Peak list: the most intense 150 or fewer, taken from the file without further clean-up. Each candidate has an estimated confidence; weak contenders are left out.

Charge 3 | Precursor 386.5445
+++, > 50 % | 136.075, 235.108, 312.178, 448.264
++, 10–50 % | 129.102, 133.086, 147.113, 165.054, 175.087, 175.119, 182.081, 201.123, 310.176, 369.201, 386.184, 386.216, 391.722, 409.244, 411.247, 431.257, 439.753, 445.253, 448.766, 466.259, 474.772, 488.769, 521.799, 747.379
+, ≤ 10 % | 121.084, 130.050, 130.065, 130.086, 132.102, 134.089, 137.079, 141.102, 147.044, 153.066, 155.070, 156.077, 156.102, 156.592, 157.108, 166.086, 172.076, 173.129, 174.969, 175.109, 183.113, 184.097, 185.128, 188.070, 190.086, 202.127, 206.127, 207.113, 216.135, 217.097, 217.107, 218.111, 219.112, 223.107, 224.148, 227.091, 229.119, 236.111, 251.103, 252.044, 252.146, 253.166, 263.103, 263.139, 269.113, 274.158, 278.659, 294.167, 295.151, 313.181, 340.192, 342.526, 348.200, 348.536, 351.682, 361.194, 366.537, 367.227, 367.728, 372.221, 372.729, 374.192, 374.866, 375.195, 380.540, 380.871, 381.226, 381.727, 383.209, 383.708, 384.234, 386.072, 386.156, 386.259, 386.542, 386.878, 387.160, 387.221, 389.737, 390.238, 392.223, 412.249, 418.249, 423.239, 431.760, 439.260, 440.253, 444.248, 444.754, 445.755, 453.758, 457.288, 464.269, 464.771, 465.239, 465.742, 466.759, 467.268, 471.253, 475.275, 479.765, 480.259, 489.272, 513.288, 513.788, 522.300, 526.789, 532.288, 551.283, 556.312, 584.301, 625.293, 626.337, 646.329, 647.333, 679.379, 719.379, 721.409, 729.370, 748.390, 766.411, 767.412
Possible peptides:
1. DFLRNTVHR (prob. 0.99)
PTMs: none | Chemical formula: C50H80N18O14 | Theoretical neutral mass: 1156.6101 Da | Cleavages seen: 8 of 8 | Protein: Pseudouridylate synthase RPUSD2 (RPUSD2, Q8IZ73) | Protein positions: 205-213 | Taxon: Homo sapiens
Peaks accounted for: 175.119 [y1], 312.178 [y2], 156.592 [y2^2], 411.247 [y3], 206.127 [y3^2], 626.337 [y5], 391.722 [y6^2], 448.264 [y7^2], 521.799 [y8^2], 348.200 [y8^3], 263.103 [b2], 532.288 [b4], 646.329 [b5], 747.379 [b6], 374.192 [b6^2], 157.108 [y1-H2O], 294.167 [y2-H2O], 295.151 [y2-NH3], 383.209 [y6-NH3^2], 439.260 [y7-H2O^2], 439.753 [y7-NH3^2], 513.288 [y8-NH3^2], 729.370 [b6-H2O], 235.108 [a2], 719.379 [a6], 380.540 [prec-H2O^3], 380.871 [prec-NH3^3], 386.542 [prec^3], 384.234 [int. LRN], 236.111 [a2 iso1], 313.181 [y2 iso1], 348.536 [y8^3 iso1], 386.878 [prec^3 iso1], 392.223 [y6^2 iso1], 412.249 [y3 iso1], 440.253 [y7-NH3^2 iso1], 448.766 [y7^2 iso1], 522.300 [y8^2 iso1], 647.333 [b5 iso1]

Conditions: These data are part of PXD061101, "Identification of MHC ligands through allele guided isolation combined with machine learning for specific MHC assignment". The specimen is from Homo sapiens. Sample conditions: strain: LP-1; material: cell line MHC class I immunopeptides; extract: 35% acetonitrile C18 elution. No protease step here; the peptides were measured undigested. The measurements used Q Exactive as the mass spectrometer and HCD for fragmentation.